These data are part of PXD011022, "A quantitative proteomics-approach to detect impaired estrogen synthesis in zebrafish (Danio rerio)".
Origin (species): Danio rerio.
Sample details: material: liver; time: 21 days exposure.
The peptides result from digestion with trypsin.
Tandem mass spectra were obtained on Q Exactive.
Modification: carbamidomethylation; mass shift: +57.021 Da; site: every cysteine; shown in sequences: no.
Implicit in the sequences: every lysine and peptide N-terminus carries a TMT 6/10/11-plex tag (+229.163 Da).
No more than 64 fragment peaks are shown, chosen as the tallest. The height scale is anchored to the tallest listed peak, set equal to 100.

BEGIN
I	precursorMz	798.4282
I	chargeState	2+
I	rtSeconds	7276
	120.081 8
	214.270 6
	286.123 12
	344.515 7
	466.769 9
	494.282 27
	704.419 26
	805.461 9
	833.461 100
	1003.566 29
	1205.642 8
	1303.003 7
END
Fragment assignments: b2 +YT (494.28); b4 +PL (704.42); b5 +E (833.46); b7 +VA (1003.57); b9 +MA (1205.64); a5 (805.46)
Peptide call: YTPLEVAMATVTA, 90%
Mods: only the fixed ones
Formula: C69[13C]4H119N14[15N]O22S
Monoisotopic mass: 1594.8479 Da
Precursor mass error: -3.8 ppm
Bond coverage: 5 of 12
Source protein: Fructose-bisphosphate aldolase B (aldob, Q8JH71)
Taxon: Danio rerio
Specificity: one end was not made by the enzyme
Order not fixed by the main ion series: Y1-T2, P3-L4, V6-A7, M8-A9, T10-A13